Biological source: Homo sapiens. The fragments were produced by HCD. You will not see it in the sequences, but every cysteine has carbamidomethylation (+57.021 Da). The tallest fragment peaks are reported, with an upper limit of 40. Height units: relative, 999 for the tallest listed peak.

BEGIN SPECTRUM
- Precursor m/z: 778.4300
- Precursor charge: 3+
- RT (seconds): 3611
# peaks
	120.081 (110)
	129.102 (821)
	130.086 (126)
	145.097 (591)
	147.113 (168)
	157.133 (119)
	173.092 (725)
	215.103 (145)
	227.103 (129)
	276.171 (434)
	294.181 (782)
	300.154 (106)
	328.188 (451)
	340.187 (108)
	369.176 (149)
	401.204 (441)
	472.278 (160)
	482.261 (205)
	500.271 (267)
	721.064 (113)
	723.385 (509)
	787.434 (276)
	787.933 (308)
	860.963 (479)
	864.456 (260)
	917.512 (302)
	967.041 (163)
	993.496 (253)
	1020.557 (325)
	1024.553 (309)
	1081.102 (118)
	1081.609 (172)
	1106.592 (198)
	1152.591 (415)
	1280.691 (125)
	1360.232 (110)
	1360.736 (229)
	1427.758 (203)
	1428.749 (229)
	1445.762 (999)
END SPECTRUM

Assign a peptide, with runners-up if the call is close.
1. TALDVIFKPELLEGIREDFK, probability 99%

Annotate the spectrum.
1445.76 = y12; 129.10 = y1-H2O; 294.18 = y2; 173.09 = b2; 145.10 = a2; 723.39 = y12++; 860.96 = y14++; 328.19 = LDV internal; 401.20 = b4; 276.17 = y2-H2O; 1020.56 = b18++; 1024.55 = y17++; 787.93 = y13++ isotope; 917.51 = y15++; 787.43 = y13++; 500.27 = b5; 864.46 = y7; 993.50 = y8; 1428.75 = y12-NH3; 482.26 = b5-H2O; 1427.76 = y12-H2O; 1106.59 = y9; 1081.61 = y18++ isotope; 147.11 = y1; 967.04 = y16++; 472.28 = a5; 215.10 = DV internal; 227.10 = PE internal; 130.09 = y1-NH3; 1081.10 = y18++; 721.06 = y18+++; 120.08 = F immonium; 340.19 = PEL internal; 300.15 = ALD internal